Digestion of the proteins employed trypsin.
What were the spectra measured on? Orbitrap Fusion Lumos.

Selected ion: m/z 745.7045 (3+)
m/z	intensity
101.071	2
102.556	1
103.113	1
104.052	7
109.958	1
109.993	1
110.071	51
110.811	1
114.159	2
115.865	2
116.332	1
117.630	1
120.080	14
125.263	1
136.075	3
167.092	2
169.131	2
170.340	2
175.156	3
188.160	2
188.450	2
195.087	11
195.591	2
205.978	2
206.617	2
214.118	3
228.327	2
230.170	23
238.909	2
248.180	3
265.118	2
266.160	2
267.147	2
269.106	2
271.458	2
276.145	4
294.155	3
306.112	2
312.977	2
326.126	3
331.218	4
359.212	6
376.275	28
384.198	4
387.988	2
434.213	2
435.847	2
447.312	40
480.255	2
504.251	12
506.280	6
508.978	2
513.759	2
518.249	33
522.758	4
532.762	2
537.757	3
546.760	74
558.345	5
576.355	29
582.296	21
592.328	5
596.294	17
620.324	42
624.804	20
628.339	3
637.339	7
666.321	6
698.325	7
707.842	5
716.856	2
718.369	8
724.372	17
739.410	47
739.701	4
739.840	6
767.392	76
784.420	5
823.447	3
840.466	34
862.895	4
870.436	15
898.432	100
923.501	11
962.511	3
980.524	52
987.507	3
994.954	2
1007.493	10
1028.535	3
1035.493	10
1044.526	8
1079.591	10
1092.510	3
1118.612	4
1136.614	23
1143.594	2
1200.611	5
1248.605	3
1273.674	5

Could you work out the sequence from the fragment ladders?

The precursor sits at m/z 745.7045 with charge 3+, so the neutral mass is 2234.092 Da.

y-ion ladder, read starting at the C-terminus, from H2O plus a proton (19.018):
y1 376.275: +357.257 = K(+229.16)
y2 447.312: +71.037 = A
y3 576.355: +129.043 = E
y5 840.466: +264.111 = possibly T + Y
y6 987.507: +147.041 = M(+15.99)
y7 1044.526: +57.019 = G
y8 1143.594: +99.068 = V
y9 1200.611: +57.017 = G
End of the y ladder to MH+: 1034.49 = an unread stretch

Starting from a proton (1.007), the b series reads from the N-terminus:
b1 359.212: +358.205 = E with the terminal +229.16
b2 506.280: +147.068 = F
b3 620.324: +114.044 = N
b4 767.392: +147.068 = F
b5 898.432: +131.040 = M
b6 1035.493: +137.061 = H
b7 1092.510: +57.017 = G
b ion 1248.605: +156.095 = possibly R, or G + V

These singly charged ions give only part of the sequence: [TMT6plex]-EFNFMHGVGM[Oxidation][264.111]EAK[TMT6plex].

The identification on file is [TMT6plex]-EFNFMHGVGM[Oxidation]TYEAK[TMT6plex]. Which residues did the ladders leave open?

264.111 = TY (calculated 264.111)
Its calculated mass is 2234.091 Da, and the precursor gives 2234.092.

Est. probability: 99%
Annotated peaks: 104.052 [imm(M)] | 110.071 [imm(H)] | 120.080 [imm(F)] | 136.075 [imm(Y)] | 167.092 [internal HG-CO] | 195.087 [internal HG] | 214.118 [internal GVG] | 230.170 [cleaved tag] | 265.118 [internal TY] | 269.106 [internal MH] | 294.155 [internal HGV] | 306.112 [internal GM[Oxidation]T] | 326.126 [internal MHG] | 331.218 [a1] | 359.212 [b1] | 376.275 [y1] | 447.312 [y2] | 506.280 [b2] | 513.759 [y7-H2O^2] | 518.249 [b6^2] | 537.757 [b7-H2O^2] | 546.760 [b7^2] | 558.345 [y3-H2O] | 576.355 [y3] | 592.328 [a3] | 596.294 [b8^2] | 620.324 [b3] | 624.804 [b9^2] | 698.325 [b10^2] | 724.372 [p-CH4SO^3] | 739.701 [p-H2O^3] | 739.840 [b11-H2O^2] | 767.392 [b4] | 840.466 [y5] | 870.436 [a5] | 898.432 [b5] | 923.501 [y6-CH4SO] | 980.524 [y7-CH4SO] | 987.507 [y6] | 1007.493 [a6] | 1035.493 [b6] | 1044.526 [y7] | 1079.591 [y8-CH4SO] | 1092.510 [b7] | 1136.614 [y9-CH4SO] | 1143.594 [y8] | 1200.611 [y9] | 1248.605 [b9] | 1273.674 [y10-CH4SO]